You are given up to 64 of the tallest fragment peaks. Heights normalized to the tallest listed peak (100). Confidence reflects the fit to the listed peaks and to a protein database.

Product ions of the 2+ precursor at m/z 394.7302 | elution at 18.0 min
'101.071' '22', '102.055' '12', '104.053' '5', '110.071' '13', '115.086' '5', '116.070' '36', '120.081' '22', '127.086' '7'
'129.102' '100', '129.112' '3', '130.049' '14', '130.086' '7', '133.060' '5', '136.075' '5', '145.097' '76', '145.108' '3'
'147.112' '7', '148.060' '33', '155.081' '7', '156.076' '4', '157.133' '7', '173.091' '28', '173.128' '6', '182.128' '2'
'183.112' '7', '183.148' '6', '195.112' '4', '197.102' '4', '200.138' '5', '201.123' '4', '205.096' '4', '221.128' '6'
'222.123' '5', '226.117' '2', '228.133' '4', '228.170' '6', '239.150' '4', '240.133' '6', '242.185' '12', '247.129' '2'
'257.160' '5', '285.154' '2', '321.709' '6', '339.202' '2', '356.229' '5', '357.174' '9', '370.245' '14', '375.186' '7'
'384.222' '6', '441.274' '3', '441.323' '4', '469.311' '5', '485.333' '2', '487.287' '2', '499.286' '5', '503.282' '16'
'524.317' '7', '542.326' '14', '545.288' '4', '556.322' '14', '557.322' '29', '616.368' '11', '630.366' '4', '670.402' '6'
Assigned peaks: 145.097 a2; 148.060 y1; 173.091 b2; 101.071 Imm-Q; 503.282 y4; 370.245 internal-IKQ; 130.049 y1-H2O; 542.326 b5; 102.055 Imm-E; 616.368 y5; 357.174 y3-H2O; 155.081 b2-H2O; 524.317 b5-H2O; 375.186 y3; 469.311 internal-IKQV; 356.229 internal-KQV; 247.129 y2
Proposed sequence: TAIKQVE
Confidence: almost certain
Next best: -
Mods: none
Molecular formula: C34H61N9O12
Mass error: +2.4 ppm
Share of listed intensity explained: 41%
Bonds covered: 5 of 6
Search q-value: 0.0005
Protein's organism: Bacillus subtilis
Termini: one end was not made by the enzyme
Order not shown by the fragments: T1-A2

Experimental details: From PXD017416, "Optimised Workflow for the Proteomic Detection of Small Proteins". The sample under study is from Bacillus subtilis subsp. subtilis str. 168. Conditions of this sample: strain: 168 trp+; material: cells (intracellular proteins); extract: Lys-C digest; method: Q Exactive, HCD. Precursors were fragmented using HCD.